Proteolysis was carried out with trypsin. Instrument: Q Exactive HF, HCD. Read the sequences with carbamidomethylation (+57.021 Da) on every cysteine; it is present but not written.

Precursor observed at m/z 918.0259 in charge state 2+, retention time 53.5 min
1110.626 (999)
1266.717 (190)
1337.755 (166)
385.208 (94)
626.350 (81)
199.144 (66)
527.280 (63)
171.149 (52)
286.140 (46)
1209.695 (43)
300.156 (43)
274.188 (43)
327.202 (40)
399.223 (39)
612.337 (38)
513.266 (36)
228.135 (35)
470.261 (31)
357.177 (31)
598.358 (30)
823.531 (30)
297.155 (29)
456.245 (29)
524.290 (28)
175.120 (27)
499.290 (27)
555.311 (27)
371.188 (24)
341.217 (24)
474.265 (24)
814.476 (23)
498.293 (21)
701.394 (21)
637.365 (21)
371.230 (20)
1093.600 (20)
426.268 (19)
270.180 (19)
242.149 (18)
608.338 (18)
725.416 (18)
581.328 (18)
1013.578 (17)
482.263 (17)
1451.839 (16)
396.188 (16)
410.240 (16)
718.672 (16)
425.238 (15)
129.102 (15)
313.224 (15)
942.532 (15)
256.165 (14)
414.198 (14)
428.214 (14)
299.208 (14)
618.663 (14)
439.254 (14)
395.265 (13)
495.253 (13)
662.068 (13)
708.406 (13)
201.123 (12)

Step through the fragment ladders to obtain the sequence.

With a charge of 2+, the precursor at m/z 918.0259 amounts to 1834.037 Da as a neutral molecule.

y series, read from the C-terminus, starting from water plus a proton (19.018):
y1 175.120: +156.102 = R
y2 274.188: +99.068 = V
y4 474.265: +200.077 = a gap that may be A + E (this step gives no order)
y6 701.394: +227.129 = a gap that may be A + R, or L/I + N, or Q + V (this step gives no order)
y7 814.476: +113.082 = L/I
y8 942.532: +128.056 = Q
y9 1013.578: +71.046 = A
y10 1110.626: +97.048 = P
y11 1209.695: +99.069 = V
y12 1266.717: +57.022 = G
y13 1337.755: +71.038 = A
From the last y ion up to MH+: 497.29 = an unread stretch

Reading from the N-terminal end, the b series starts at a proton (1.007):
b2 199.144: +198.137 = a gap consistent with V + V
b3 270.180: +71.036 = A
b4 385.208: +115.028 = a gap consistent with D
b5 498.293: +113.085 = L/I
b(n) 626.350: +128.057 = a gap that may be Q, or A + G (this step gives no order)
b(n) 725.416: +99.066 = V

Result: [198.137]A[115.028]LAGVPAQL[227.129][200.077]VR, incomplete where a mass is shown. I and L are not distinguished.

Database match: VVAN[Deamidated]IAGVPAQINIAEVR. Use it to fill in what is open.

VV weighs 198.137, for the gap of 198.137.
N[Deamidated] weighs 115.027, for the gap of 115.028.
NI weighs 227.127, for the gap of 227.129.
AE weighs 200.080, for the gap of 200.077.
Calculated mass 1834.031 Da; observed 1834.037 Da.

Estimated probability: 0.99
Peaks accounted for: 175.120 is y1+, 274.188 is y2+, 474.265 is y4+, 701.394 is y6+, 814.476 is y7+, 942.532 is y8+, 1013.578 is y9+, 1110.626 is y10+, 1209.695 is y11+, 1266.717 is y12+, 1337.755 is y13+, 199.144 is b2+, 270.180 is b3+, 385.208 is b4+, 498.293 is b5+, 626.350 is b7+, 725.416 is b8+, 1093.600 is y10-NH3+, 608.338 is b7-H2O+, 171.149 is a2+, 598.358 is a7+, 228.135 is int(IN), 242.149 is int(QI), 286.140 is int(VAN[Deamidated]), 297.155 is int(PAQ), 300.156 is int(AN[Deamidated]I), 341.217 is int(INI), 357.177 is int(N[Deamidated]IAG), 399.223 is int(VAN[Deamidated]I), 410.240 is int(PAQI), 428.214 is int(NIAE), 637.365 is int(PAQINI)